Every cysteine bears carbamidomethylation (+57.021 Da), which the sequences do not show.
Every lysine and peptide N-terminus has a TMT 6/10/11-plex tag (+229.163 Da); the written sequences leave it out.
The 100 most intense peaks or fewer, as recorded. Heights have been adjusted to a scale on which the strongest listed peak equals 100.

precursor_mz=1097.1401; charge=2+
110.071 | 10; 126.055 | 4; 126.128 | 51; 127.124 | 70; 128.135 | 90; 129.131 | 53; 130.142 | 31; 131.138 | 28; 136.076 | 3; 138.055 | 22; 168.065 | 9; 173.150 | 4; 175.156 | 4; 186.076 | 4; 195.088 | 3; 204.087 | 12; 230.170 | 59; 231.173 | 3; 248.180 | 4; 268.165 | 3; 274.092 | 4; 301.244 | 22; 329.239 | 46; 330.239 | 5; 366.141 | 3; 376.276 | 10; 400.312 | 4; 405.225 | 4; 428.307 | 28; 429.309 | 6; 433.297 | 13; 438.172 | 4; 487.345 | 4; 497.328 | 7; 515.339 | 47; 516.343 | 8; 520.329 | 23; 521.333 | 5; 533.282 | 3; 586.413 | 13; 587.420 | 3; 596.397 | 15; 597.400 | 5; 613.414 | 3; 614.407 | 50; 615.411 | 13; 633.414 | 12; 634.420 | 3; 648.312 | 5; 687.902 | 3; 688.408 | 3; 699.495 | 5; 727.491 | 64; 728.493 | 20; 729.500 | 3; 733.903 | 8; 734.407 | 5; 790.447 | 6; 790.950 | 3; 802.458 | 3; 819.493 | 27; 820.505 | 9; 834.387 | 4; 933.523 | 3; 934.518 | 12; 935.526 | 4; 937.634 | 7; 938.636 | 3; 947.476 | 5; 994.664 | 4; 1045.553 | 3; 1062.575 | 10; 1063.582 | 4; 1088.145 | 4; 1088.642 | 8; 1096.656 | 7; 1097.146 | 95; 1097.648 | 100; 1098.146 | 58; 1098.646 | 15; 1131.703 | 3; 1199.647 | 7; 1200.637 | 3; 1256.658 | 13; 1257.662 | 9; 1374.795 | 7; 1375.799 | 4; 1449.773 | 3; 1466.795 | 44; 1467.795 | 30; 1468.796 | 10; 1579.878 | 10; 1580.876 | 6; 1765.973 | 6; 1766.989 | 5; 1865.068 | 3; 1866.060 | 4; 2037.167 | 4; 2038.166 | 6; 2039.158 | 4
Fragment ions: 376.28 is y_1 | 433.30 is y_2 | 520.33 is y_3 | 633.41 is y_4 | 819.49 is y_5 | 934.52 is y_6 | 1062.58 is y_7 | 1199.65 is y_8 | 1256.66 is y_9 | 1466.80 is y_11 | 733.90 is y_11^2 | 1579.88 is y_12 | 790.45 is y_12^2 | 1765.97 is y_14 | 1865.07 is y_15 | 329.24 is b_1 | 428.31 is b_2 | 515.34 is b_3 | 614.41 is b_4 | 727.49 is b_5 | 937.63 is b_7 | 1131.70 is b_9 | 1374.80 is b_11 | 687.90 is b_11^2 | 802.46 is y_5-NH3 | 1045.55 is y_7-NH3 | 1449.77 is y_11-NH3 | 497.33 is b_3-H2O | 596.40 is b_4-H2O | 301.24 is a_1 | 400.31 is a_2 | 487.35 is a_3 | 586.41 is a_4 | 699.50 is a_5 | 1088.15 is precursor-H2O^2 | 1088.64 is precursor-NH3^2 | 1097.15 is precursor^2 | 195.09 is int. GH | 268.17 is int. PIG | 405.23 is int. PIGH | 438.17 is int. GHQD | 533.28 is int. PIGHQ | 648.31 is int. PIGHQD | 110.07 is immonium H | 230.17 is intact tag | 126.13 is reporter ion | 127.12 is reporter ion | 128.14 is reporter ion | 129.13 is reporter ion | 130.14 is reporter ion | 131.14 is reporter ion | 231.17 is intact tag+i | 330.24 is b_1+i | 429.31 is b_2+i | 516.34 is b_3+i | 521.33 is y_3+i | 587.42 is a_4+i | 597.40 is b_4-H2O+i | 615.41 is b_4+i | 634.42 is y_4+i | 688.41 is b_11^2+i | 728.49 is b_5+i | 729.50 is b_5+2i | 734.41 is y_11^2+i | 790.95 is y_12^2+i | 935.53 is y_6+i | 938.64 is b_7+i | 1063.58 is y_7+i | 1097.65 is precursor^2+i | 1098.15 is precursor^2+2i | 1098.65 is precursor^2+3i | 1257.66 is y_9+i | 1375.80 is b_11+i | 1467.80 is y_11+i | 1468.80 is y_11+2i | 1580.88 is y_12+i | 1766.99 is y_14+i | 1866.06 is y_15+i
Best hit: VVSVLPIGHQDWLSGK (99%)
PTMs: only the fixed ones; Error: -3.0 ppm; Intensity explained: 92%; Bond coverage: 14 of 15; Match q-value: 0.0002; Observed mass: 2192.266 Da

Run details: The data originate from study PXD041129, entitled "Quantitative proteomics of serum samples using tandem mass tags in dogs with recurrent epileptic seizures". The biological source of the sample is Canis lupus. Sample conditions: material: serum. The protease here was trypsin. Tandem mass spectra were obtained on Q Exactive.